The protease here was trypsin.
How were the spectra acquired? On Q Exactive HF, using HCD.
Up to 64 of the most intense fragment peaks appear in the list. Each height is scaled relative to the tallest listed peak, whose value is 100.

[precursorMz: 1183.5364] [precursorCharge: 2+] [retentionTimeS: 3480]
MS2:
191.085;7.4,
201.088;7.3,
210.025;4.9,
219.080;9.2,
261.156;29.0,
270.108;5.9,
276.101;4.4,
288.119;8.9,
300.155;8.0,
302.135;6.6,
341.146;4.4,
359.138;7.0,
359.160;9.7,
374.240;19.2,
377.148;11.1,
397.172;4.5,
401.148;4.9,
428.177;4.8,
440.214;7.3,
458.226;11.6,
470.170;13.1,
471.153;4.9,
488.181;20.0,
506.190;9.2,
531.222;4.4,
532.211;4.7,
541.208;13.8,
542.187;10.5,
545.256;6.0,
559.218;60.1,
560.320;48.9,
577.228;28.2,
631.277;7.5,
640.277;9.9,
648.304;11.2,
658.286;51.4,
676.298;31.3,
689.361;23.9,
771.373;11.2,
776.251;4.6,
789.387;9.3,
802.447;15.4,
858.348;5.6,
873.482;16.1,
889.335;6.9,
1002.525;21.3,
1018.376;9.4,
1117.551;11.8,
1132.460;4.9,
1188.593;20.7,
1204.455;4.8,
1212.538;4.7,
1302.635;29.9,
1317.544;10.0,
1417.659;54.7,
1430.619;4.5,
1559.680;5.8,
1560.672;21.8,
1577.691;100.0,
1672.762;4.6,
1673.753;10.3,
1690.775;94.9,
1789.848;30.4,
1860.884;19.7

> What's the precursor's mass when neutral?
The expression (m/z − 1.00728) × 2 evaluates to 2365.058 Da.

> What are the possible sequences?
SMGTEAVIC(+57.02)N(+0.98)NADEALEWLNK - 90%; or SMGTEAVIC(+57.02)NN(+0.98)ADEALEWLNK - 5%
The doubt is over which residue is modified.

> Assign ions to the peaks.
* 261.156 = y(2) +NK
* 374.240 = y(3) +L
* 560.320 = y(4) +W
* 689.361 = y(5) +E
* 802.447 = y(6) +L
* 873.482 = y(7) +A
* 1002.525 = y(8) +E
* 1117.551 = y(9) +D
* 1188.593 = y(10) +A
* 1302.635 = y(11) +N
* 1417.659 = y(12) +N(+0.98)
* 1577.691 = y(13) +C(+57.02)
* 1690.775 = y(14) +I
* 1789.848 = y(15) +V
* 1860.884 = y(16) +A
* 219.080 = b(2) +SM
* 276.101 = b(3) +G
* 377.148 = b(4) +T
* 506.190 = b(5) +E
* 577.228 = b(6) +A
* 676.298 = b(7) +V
* 789.387 = b(8) +I
* 1559.680 = y(13)-H2O
* 1560.672 = y(13)-NH3
* 1672.762 = y(14)-H2O
* 1673.753 = y(14)-NH3
* 359.138 = b(4)-H2O
* 488.181 = b(5)-H2O
* 559.218 = b(6)-H2O
* 658.286 = b(7)-H2O
* 771.373 = b(8)-H2O
* 191.085 = a(2)
* 648.304 = a(7)
* 201.088 = EA internal
* 270.108 = GTE-H2O internal
* 288.119 = GTE internal
* 300.155 = EAV internal
* 302.135 = TEA internal

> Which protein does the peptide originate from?
CheY subfamily (sll1292, P73175), residues 23 to 43.

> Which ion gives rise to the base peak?
For m/z 1577.691, the assignment is y(13): the last 13 residues (CNNADEALEWLNK), charge 1+.

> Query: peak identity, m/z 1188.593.
It is y(10) at m/z 1188.593: the last 10 residues (ADEALEWLNK), charge 1+.